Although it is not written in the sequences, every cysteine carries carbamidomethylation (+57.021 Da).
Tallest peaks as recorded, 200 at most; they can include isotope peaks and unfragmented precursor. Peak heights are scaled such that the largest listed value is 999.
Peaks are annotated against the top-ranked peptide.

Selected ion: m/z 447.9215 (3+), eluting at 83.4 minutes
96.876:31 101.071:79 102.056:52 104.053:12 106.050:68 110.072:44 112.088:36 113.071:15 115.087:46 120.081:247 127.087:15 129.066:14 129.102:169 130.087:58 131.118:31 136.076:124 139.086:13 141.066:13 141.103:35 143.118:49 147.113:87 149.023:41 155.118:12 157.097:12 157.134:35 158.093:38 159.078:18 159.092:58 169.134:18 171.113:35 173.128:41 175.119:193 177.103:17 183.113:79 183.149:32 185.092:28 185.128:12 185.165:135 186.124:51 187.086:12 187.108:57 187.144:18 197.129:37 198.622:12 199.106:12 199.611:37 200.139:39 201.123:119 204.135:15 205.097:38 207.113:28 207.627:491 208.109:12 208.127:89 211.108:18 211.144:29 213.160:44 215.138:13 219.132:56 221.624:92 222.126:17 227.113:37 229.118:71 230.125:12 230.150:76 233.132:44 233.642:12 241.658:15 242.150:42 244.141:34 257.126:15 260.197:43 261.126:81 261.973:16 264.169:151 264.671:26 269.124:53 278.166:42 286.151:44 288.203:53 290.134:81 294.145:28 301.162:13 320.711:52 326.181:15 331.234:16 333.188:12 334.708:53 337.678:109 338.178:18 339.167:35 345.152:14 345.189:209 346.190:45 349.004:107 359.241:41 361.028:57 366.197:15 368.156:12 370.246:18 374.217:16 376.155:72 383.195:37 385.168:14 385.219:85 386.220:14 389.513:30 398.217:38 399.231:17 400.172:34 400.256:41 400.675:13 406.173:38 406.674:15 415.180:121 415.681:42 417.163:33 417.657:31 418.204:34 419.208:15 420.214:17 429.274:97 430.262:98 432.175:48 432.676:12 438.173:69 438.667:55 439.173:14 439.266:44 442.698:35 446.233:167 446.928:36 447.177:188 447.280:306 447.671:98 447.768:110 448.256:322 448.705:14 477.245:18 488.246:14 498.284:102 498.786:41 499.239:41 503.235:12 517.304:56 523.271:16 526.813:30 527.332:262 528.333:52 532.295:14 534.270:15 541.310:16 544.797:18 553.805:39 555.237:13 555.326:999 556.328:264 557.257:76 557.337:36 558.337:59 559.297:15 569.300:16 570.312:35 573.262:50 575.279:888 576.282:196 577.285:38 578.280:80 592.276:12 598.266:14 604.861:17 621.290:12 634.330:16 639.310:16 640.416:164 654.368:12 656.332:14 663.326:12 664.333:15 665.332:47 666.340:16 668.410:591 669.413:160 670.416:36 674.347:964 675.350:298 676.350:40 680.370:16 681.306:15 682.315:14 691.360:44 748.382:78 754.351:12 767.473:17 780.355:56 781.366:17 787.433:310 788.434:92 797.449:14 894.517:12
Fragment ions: 102.056 = immonium E, 106.050 = y1, 112.088 = immonium R-NH3, 157.097 = int(PS-CO), 171.113 = int(TP-CO), 183.149 = int(PL-CO), 185.092 = int(PS), 185.165 = int(LV-CO), 199.106 = int(TP), 201.123 = int(VE-CO), 211.108 = int(VE-H2O), 211.144 = int(PL), 213.160 = int(LV), 221.624 = b4 2+, 222.126 = b4 2+ 13C, 227.113 = b2-NH3, 229.118 = int(VE), 244.141 = b2, 278.166 = b5 2+, 286.151 = int(ER), 290.134 = y3, 334.708 = b6 2+, 337.678 = y6 2+, 338.178 = y6 2+ 13C, 345.189 = b3, 346.190 = b3 13C, 385.219 = int(VER), 386.220 = int(VER) 13C, 446.233 = y4, 526.813 = b9 2+, 527.332 = a5, 528.333 = a5 13C, 555.326 = b5, 556.328 = b5 13C, 575.279 = y5, 576.282 = y5 13C, 577.285 = y5 13C2, 640.416 = a6, 656.332 = y6-H2O, 668.410 = b6, 669.413 = b6 13C, 670.416 = b6 13C2, 674.347 = y6, 675.350 = y6 13C, 676.350 = y6 13C2, 767.473 = b7, 787.433 = y7, 788.434 = y7 13C
Best hit: SRTPLLVERPSS
P(correct): 0.99
Modifications: none | Formula: C57H100N18O19 | Calculated mass: 1340.7412 Da | Matched intensity: 50% | Cleavages seen: 9 of 11 | Observed mass: 1340.743 Da | Residues whose order the peaks leave open: S1-R2, P10-S11

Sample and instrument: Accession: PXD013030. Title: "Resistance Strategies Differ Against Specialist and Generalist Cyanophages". Recorded for this sample: organism: Synechococcus; treatment: cyanophage infection. Protease for the digest: trypsin. Acquisition details: instrument Q Exactive, fragmentation HCD.